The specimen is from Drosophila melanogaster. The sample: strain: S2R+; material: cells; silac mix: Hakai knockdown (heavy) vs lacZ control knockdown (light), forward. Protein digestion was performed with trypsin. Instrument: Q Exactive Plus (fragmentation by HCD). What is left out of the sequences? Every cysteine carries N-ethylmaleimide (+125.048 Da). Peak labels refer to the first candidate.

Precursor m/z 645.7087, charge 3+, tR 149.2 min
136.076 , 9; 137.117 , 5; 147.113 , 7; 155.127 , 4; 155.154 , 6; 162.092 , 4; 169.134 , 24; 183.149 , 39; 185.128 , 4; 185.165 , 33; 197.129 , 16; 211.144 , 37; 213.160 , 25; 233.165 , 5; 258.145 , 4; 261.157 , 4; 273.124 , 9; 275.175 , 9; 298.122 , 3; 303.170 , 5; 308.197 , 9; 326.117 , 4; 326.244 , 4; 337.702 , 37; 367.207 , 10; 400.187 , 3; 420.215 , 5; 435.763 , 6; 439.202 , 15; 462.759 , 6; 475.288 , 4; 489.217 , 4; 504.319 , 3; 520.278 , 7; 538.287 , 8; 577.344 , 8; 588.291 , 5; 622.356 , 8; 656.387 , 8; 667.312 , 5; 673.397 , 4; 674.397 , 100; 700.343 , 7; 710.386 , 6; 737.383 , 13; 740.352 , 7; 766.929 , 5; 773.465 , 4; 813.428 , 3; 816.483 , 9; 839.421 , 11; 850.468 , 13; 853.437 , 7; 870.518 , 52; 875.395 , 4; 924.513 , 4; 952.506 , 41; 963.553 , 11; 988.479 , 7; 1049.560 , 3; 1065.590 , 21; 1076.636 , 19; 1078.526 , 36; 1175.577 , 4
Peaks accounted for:
mz,ion
155.127,y1
367.207,y3
577.344,y5
674.397,y6
337.702,y6++
773.465,y7
870.518,y8
435.763,y8++
213.160,b2
839.421,b6
420.215,b6++
952.506,b7
1065.590,b8
137.117,y1-H2O
656.387,y6-H2O
622.356,b10-H2O++
185.165,a2
924.513,a7
169.134,int PV-CO
183.149,int IP-CO
197.129,int PV
211.144,int IP
308.197,int PPL
489.217,int FCL
504.319,int PVPPL
520.278,int PPLPD
Peptide candidates:
  LVDK[+8.0142]FCLIPVPPLPDK[+8.0142] (0.99)
Modified residues: a heavy SILAC label on K4 and a heavy SILAC label on K16
Calculated monoisotopic mass: 1934.0922 Da
Mass error: +6.2 ppm
Intensity explained: 65%
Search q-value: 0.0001
Taxon: Drosophila melanogaster
Observed mass: 1934.104 Da
Residues the ladder does not order: L1-V2, D3-C6, P12-L13, P14-D15